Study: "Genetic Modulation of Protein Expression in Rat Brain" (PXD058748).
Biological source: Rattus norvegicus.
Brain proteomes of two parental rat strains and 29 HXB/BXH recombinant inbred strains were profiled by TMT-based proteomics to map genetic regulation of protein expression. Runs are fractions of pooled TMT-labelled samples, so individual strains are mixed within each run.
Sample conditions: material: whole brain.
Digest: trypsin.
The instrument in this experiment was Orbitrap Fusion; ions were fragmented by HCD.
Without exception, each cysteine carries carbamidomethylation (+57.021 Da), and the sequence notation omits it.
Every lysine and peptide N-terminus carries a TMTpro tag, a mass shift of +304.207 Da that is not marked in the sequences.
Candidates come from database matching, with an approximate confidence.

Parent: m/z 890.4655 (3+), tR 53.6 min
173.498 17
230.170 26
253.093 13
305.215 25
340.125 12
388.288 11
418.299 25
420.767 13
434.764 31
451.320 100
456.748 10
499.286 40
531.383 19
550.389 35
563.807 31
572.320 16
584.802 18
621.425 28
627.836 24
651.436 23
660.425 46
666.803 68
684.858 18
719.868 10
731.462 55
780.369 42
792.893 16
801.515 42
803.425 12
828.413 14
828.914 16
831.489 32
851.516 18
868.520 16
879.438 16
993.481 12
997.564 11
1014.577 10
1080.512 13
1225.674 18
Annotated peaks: 305.215: cleaved tag; 418.299: b1; 434.764: b5^2+; 451.320: y1; 499.286: b6^2+; 531.383: b2; 550.389: y2; 563.807: b7^2+; 621.425: y3; 627.836: b8^2+; 660.425: b3; 684.858: b9^2+; 731.462: b4; 792.893: b11^2+; 828.413: b12^2+; 828.914: b12^2+ isotope; 851.516: y5; 868.520: b5; 997.564: b6; 1014.577: y6
Call: LLEAHEEQNSEAYTEAVK (confidence 0.99)
Elemental formula: C104[13C]14H187N25[15N]4O40
Calculated monoisotopic mass: 2668.3841 Da
Share of listed intensity explained: 58%
Taxon: Rattus norvegicus
Precursor neutral mass: 2668.375 Da